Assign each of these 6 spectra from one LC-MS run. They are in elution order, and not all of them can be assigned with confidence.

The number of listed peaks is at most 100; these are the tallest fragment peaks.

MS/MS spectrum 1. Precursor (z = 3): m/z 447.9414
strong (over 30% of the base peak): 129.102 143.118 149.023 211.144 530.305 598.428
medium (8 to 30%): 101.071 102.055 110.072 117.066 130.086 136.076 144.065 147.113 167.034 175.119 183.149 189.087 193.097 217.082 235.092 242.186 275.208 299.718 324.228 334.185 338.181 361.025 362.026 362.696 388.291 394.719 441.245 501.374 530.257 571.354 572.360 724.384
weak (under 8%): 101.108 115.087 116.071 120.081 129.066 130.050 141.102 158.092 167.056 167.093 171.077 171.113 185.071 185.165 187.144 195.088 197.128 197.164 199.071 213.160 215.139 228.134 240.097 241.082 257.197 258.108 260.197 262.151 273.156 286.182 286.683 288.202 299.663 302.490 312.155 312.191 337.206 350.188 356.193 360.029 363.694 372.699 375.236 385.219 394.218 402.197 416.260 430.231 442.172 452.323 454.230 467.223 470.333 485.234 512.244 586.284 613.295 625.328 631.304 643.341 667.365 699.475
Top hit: [Carbamidomethyl]-SKEQLTPLIKK (confidence 0.65); SK[Carbamidomethyl]EQLTPLIKK (confidence 0.10); anything else (confidence 0.25)
Explained peaks under the best match:
147.113	y_1
275.208	y_2
388.291	y_3
501.374	y_4
598.428	y_5
299.718	y_5++
699.475	y_6
273.156	b_2
402.197	b_3
530.257	b_4
643.341	b_5
372.699	b_6++
129.102	y_1-H2O
130.086	y_1-NH3
257.197	y_2-H2O
512.244	b_4-H2O
625.328	b_5-H2O
363.694	b_6-H2O++
117.066	a_1
101.071	imm Q
101.108	imm K
102.055	imm E

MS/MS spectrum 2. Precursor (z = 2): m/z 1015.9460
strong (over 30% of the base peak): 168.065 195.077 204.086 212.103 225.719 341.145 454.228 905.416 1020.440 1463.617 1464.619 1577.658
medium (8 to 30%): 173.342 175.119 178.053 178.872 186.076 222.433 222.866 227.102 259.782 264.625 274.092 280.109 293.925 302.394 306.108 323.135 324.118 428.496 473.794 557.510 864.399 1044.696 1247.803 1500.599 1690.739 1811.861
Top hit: NPELNPC[Carbamidomethyl]SVN[Deamidated]AQC[Carbamidomethyl]IEER (confidence 0.90)
Formula: C81H131N25O32S2 | Precursor mass error: -2.9 ppm | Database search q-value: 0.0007 | Residues whose order the peaks leave open: N1-P2, P6-V9, A11-E16
Explained peaks:
175.119	y_1
905.416	y_7
1020.440	y_8
1463.617	y_12
1577.658	y_13
1690.739	y_14
212.103	b_2
341.145	b_3
454.228	b_4
195.077	b_2-NH3
323.135	b_3-H2O
324.118	b_3-NH3
227.102	int. PE
1464.619	y_12 M+1

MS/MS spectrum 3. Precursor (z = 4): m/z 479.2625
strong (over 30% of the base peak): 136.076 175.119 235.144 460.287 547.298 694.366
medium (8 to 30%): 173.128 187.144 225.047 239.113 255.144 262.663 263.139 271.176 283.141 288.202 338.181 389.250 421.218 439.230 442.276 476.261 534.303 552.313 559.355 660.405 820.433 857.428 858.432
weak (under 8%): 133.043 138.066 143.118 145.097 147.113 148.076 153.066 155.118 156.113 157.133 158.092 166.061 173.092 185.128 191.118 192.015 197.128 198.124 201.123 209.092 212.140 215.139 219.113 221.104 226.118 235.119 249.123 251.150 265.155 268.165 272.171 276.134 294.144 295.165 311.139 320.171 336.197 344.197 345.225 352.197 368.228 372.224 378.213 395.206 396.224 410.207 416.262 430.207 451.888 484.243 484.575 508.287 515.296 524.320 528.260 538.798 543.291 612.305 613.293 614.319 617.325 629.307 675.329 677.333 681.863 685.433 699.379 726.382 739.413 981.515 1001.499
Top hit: SLHTLFGD[Dehydrated]KLC[Carbamidomethyl]TVATLR (confidence 0.85); anything else (confidence 0.15)
Formula: C85H140N24O24S | Precursor mass error: +0.8 ppm | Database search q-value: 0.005 | Residues whose order the peaks leave open: S1-L2, G7-K9
Explained peaks:
175.119	y_1
288.202	y_2
389.250	y_3
460.287	y_4
559.355	y_5
660.405	y_6
820.433	y_7
681.863	y_12++
201.123	b_2
338.181	b_3
439.230	b_4
552.313	b_5
699.379	b_6
981.515	b_9
158.092	y_1-NH3
271.176	y_2-NH3
372.224	y_3-NH3
442.276	y_4-H2O
320.171	b_3-H2O
421.218	b_4-H2O
534.303	b_5-H2O
538.798	b_10-H2O++
173.128	a_2
524.320	a_5
283.141	int. GD[Dehydrated]K
352.197	int. LHT
396.224	int. GD[Dehydrated]KL
430.207	int. FGD[Dehydrated]K
133.043	imm C(cam)

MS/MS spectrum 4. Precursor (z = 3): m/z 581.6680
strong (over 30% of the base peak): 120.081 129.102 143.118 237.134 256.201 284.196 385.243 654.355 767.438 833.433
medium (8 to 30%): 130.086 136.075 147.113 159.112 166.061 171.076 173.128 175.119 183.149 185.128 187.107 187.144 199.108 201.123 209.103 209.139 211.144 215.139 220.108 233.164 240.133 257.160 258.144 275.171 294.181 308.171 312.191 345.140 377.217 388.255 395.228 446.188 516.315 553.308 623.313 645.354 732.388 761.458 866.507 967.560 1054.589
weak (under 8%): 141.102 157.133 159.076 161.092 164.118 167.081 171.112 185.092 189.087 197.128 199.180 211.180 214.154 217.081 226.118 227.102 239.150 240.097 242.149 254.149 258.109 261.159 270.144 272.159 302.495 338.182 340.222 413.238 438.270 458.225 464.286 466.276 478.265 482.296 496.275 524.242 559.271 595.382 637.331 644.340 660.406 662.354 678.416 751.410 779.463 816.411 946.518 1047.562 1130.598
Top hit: [Carbamidomethyl]-LLTPITTLTSEQIQK (confidence 0.90)
Formula: C77H135N19O26 | Precursor mass error: -0.2 ppm | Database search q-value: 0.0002 | Residues whose order the peaks leave open: none
Explained peaks:
147.113	y_1
275.171	y_2
388.255	y_3
516.315	y_4
645.354	y_5
732.388	y_6
833.433	y_7
946.518	y_8
1047.562	y_9
171.112	b_1
284.196	b_2
385.243	b_3
482.296	b_4
595.382	b_5
129.102	y_1-H2O
130.086	y_1-NH3
257.160	y_2-H2O
258.144	y_2-NH3
816.411	y_7-NH3
1130.598	y_10-H2O
464.286	b_4-H2O
678.416	b_6-H2O
779.463	b_7-H2O
143.118	a_1
256.201	a_2
294.181	int. LTP-H2O
312.191	int. LTP
345.140	int. SEQ
413.238	int. TPIT
446.188	int. TSEQ
458.225	int. SEQI

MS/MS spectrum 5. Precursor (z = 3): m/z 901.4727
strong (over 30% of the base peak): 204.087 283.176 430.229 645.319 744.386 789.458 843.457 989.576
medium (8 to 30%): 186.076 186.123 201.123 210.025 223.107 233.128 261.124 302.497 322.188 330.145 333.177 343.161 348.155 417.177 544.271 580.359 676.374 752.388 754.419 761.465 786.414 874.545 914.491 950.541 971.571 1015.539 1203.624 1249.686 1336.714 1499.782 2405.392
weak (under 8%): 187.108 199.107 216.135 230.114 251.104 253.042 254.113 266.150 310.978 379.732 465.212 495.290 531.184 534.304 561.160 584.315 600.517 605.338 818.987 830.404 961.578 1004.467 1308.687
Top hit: RYTIAALLSPYSYSTTAVVTNPK[Carbamidomethyl]E (confidence 0.55); RYTIAALLSPYSYSTTAVVTNPKE[Carbamidomethyl] (confidence 0.20); anything else (confidence 0.25)
Explained peaks under the best match:
333.177	y_2
430.229	y_3
544.271	y_4
645.319	y_5
744.386	y_6
843.457	y_7
914.491	y_8
1015.539	y_9
1203.624	y_11
534.304	b_4
605.338	b_5
676.374	b_6
789.458	b_7
989.576	b_9
495.290	b_9++
1249.686	b_11
1336.714	b_12
1499.782	b_13
971.571	b_9-H2O
761.465	a_7
961.578	a_9
201.123	int. LS
223.107	int. YS-CO
233.128	int. PY-CO
251.104	int. YS
261.124	int. PY
283.176	int. PK[Carbamidomethyl]
330.145	int. SPY-H2O
348.155	int. SPY

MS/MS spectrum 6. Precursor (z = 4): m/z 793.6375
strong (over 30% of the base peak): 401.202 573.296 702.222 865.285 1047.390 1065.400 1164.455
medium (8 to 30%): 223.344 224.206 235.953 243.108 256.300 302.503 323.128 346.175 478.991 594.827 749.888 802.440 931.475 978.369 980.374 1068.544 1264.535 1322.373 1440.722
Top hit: M[Oxidation]PC[Carbamidomethyl]AED[Dehydrated]YLSVVLNQLC[Carbamidomethyl]VLHEKTPVSDR (confidence 0.20); M[Oxidation]PC[Carbamidomethyl]AE[Dehydrated]DYLSVVLNQLC[Carbamidomethyl]VLHEKTPVSDR (confidence 0.15); anything else (confidence 0.65)
Explained peaks under the best match:
573.296	y_5
802.440	y_7
931.475	y_8
1068.544	y_9
1440.722	y_12
702.222	b_6
865.285	b_7
978.369	b_8
1065.400	b_9
1047.390	b_9-H2O
243.108	int. NQ

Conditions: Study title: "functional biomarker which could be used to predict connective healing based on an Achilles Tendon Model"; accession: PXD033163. Species: Homo sapiens. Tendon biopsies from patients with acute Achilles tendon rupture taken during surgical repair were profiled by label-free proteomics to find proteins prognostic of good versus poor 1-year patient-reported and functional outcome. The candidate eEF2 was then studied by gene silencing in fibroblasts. Conditions of this sample: material: Achilles tendon biopsy; clinical group: acute Achilles tendon rupture; method: C18 nanoLC, Q Exactive HF, data-dependent HCD. The proteins were cleaved with trypsin. For these spectra the fragmentation method was HCD.